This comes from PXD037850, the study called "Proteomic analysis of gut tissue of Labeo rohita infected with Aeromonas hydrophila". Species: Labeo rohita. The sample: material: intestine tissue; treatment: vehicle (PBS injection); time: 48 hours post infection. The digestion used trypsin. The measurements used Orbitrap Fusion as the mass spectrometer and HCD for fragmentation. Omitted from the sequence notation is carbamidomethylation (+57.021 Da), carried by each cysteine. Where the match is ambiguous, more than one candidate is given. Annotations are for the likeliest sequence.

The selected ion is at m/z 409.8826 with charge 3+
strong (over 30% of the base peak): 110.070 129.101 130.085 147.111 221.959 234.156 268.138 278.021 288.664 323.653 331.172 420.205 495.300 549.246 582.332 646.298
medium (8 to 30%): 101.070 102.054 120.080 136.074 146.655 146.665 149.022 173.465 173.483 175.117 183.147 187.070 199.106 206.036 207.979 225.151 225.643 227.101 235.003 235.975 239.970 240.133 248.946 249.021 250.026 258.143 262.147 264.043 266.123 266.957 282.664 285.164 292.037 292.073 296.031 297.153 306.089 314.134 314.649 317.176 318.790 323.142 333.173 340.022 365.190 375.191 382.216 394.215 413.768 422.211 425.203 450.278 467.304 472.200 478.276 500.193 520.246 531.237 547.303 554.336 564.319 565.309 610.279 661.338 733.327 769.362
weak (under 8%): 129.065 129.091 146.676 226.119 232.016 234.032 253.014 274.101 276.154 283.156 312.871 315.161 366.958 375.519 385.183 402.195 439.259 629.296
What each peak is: 147.11 is y1, 276.15 is y2, 333.17 is y3, 420.21 is y4, 549.25 is y5, 646.30 is y6, 323.65 is y6 2+, 733.33 is y7, 285.16 is b2, 382.22 is b3, 495.30 is b4, 582.33 is b5, 129.10 is y1-H2O, 130.09 is y1-NH3, 258.14 is y2-H2O, 315.16 is y3-H2O, 402.20 is y4-H2O, 531.24 is y5-H2O, 266.12 is y5-H2O 2+, 314.65 is y6-H2O 2+, 268.14 is b2-NH3, 365.19 is b3-NH3, 478.28 is b4-NH3, 564.32 is b5-H2O, 565.31 is b5-NH3, 282.66 is b5-H2O 2+, 283.16 is b5-NH3 2+, 101.07 is a1, 467.30 is a4, 554.34 is a5, 274.10 is internal-ESG, 314.13 is internal-SPE, 500.19 is internal-PESGE, 102.05 is imm E
Candidate: QRPISPESGEK (confidence 99%)
Monoisotopic mass: 1226.6255 Da | Precursor mass error: +0.4 ppm | Intensity explained: 46% | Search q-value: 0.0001 | Measured neutral mass: 1226.626 Da | Stretches of unproven order: Q1-R2